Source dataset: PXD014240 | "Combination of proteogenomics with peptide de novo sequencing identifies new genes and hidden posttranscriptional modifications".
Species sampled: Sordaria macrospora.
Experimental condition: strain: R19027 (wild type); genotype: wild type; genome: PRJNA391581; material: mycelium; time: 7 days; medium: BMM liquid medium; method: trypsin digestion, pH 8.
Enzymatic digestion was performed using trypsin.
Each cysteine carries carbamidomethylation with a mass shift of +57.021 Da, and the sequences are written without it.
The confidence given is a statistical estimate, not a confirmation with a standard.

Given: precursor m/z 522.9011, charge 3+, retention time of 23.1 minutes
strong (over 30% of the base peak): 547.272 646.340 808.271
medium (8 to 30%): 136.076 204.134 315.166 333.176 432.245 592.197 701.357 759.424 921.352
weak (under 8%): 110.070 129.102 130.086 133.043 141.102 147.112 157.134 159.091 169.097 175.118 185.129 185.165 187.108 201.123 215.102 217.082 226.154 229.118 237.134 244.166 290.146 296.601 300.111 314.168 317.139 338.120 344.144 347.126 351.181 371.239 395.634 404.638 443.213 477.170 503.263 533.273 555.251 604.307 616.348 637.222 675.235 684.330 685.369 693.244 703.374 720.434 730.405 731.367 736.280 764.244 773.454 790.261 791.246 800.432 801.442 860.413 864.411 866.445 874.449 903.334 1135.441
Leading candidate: CRCDTDIVDVEGK, 99%
Mods: only the fixed ones | Formula: C61H103N19O25S2 | Precursor mass error: +0.0 ppm | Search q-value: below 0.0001 | Observed mass: 1565.681 Da | Stretches of unproven order: C1-R2
Ion assignments: [(147.11, "y1"), (204.13, "y2"), (333.18, "y3"), (432.25, "y4"), (547.27, "y5"), (646.34, "y6"), (759.42, "y7"), (874.45, "y8"), (317.14, "b2"), (477.17, "b3"), (592.20, "b4"), (296.60, "b4^2"), (693.24, "b5"), (347.13, "b5^2"), (808.27, "b6"), (404.64, "b6^2"), (921.35, "b7"), (1135.44, "b9"), (129.10, "y1-18"), (130.09, "y1-17"), (187.11, "y2-17"), (315.17, "y3-18"), (300.11, "b2-17"), (675.24, "b5-18"), (338.12, "b5-18^2"), (790.26, "b6-18"), (791.25, "b6-17"), (395.63, "b6-18^2"), (133.04, "a1"), (201.12, "internal DI-28"), (215.10, "internal VD"), (217.08, "internal DT"), (229.12, "internal DI"), (314.17, "internal VDV"), (344.14, "internal DVE"), (443.21, "internal DIVD")]